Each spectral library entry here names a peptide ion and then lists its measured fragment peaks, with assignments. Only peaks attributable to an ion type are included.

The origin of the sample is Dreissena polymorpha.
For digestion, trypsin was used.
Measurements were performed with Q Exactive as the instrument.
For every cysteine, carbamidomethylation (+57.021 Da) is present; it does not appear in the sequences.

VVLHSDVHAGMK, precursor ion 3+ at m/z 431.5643
104.053; 4 = M immonium
110.072; 100 = H immonium
129.102; 27 = y1-H2O
130.086; 21 = y1-NH3
147.113; 23 = y1
171.149; 82 = a2
199.144; 29 = b2
209.103; 3 = int HA
223.155; 15 = int LH-CO
225.098; 9 = int HS
237.133; 3 = int VH
251.150; 38 = int LH
266.124; 2 = int HAG
272.137; 14 = y5^2
278.152; 6 = y2
321.672; 8 = y6^2
327.823; 10 = y9^3
335.174; 11 = y3
340.125; 10 = int HSD
365.192; 2 = int VHAG
365.518; 2 = y10^3
406.211; 26 = y4
422.704; 7 = y8^2
439.194; 15 = int HSDV
453.207; 8 = int LHSD
482.228; 19 = y9-H2O^2
491.232; 33 = y9^2
538.772; 3 = y10-H2O^2
543.268; 11 = y5
547.775; 3 = y10^2
642.337; 10 = y6
651.343; 4 = b6
757.365; 10 = y7
844.398; 41 = y8
981.450; 3 = y9
Confidence: 99%

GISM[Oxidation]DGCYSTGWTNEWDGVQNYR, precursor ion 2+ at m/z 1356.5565
235.073; 4 = int SM[Oxidation]
240.135; 5 = b3-H2O
338.181; 16 = y2
350.101; 17 = int SM[Oxidation]D
452.222; 21 = y3
559.215; 3 = b6-H2O
563.255; 3 = y4-NH3
580.285; 48 = y4
679.353; 5 = y5
736.374; 100 = y6
851.403; 36 = y7
882.305; 3 = b8-H2O
1037.478; 45 = y8
1166.522; 22 = y9
1280.561; 28 = y10
1364.573; 5 = y11-NH3
1381.612; 57 = y11
1567.700; 19 = y12
1607.674; 4 = y13-NH3
1624.708; 55 = y13
1725.774; 33 = y14
1812.807; 48 = y15
1975.835; 25 = y16
2307.909; 5 = y19
Confidence: 99%

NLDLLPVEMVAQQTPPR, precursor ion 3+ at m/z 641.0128
175.119; 46 = y1
200.139; 86 = a2
211.108; 15 = b2-NH3
228.134; 76 = b2
272.171; 22 = y2
326.171; 39 = int PVE
343.160; 41 = b3
352.195; 25 = y3-NH3
369.224; 100 = y3
456.244; 34 = b4
470.272; 34 = y4
569.333; 28 = b5
598.335; 35 = y5
726.388; 46 = y6
797.426; 97 = y7
838.448; 15 = y15-H2O^2
896.494; 37 = y8
1027.532; 19 = y9
1156.578; 25 = y10
1352.699; 15 = y12
Confidence: 99%

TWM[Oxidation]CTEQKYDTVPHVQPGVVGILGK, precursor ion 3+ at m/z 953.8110
204.134; 66 = y2
260.139; 37 = a2
288.134; 35 = b2
317.218; 54 = y3
334.187; 15 = int VPH
353.219; 6 = int PGVV
410.243; 9 = int PGVVG
462.244; 26 = int PHVQ
487.323; 22 = y5
523.324; 11 = int PGVVGI
586.391; 16 = y6
602.362; 12 = y12^2
650.893; 53 = y13^2
742.486; 6 = y8
839.536; 100 = y9
897.387; 6 = b14^2
897.888; 10 = b14^2+i
950.575; 36 = y10-NH3
967.594; 23 = y10
1010.950; 12 = b16^2
1066.667; 37 = y11
1137.518; 6 = b19^2
1138.024; 10 = b19^2+i
1203.716; 10 = y12
1213.118; 9 = y22^2
1215.564; 10 = b21^2
1300.779; 62 = y13
1460.602; 6 = b11
1541.647; 11 = b12-H2O
1559.651; 19 = b12
Confidence: 99%

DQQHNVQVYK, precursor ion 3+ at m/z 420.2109
88.040; 62 = a1
101.071; 28 = Q immonium
110.072; 45 = H immonium
129.102; 100 = y1-H2O
130.086; 58 = y1-NH3
136.076; 95 = Y immonium
147.113; 82 = y1
227.066; 5 = b2-NH3
228.134; 11 = int VQ
244.094; 11 = b2
252.109; 4 = int HN
292.164; 9 = y2-H2O
310.176; 60 = y2
409.244; 21 = y3
444.238; 11 = y7^2
491.199; 5 = b4-H2O
499.763; 10 = y8-NH3^2
520.278; 33 = y4-NH3
537.305; 12 = y4
623.253; 12 = b5
636.377; 5 = y5
750.416; 11 = y6
Confidence: 99%

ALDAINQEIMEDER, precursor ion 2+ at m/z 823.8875
157.133; 42 = a2
175.119; 44 = y1
185.128; 40 = b2
187.071; 11 = int DA
201.123; 13 = int LD-CO
229.119; 6 = int LD
258.108; 14 = int QE
300.155; 95 = b3
304.161; 60 = y2
343.196; 17 = a4
371.192; 65 = b4
419.188; 14 = y3
548.227; 15 = y4
679.268; 29 = y5
792.353; 36 = y6
921.398; 37 = y7
1032.428; 17 = y8-NH3
1049.454; 33 = y8
1146.463; 22 = y9-NH3
1163.502; 100 = y9
1276.591; 29 = y10
1347.622; 10 = y11
1462.649; 13 = y12
Confidence: 99%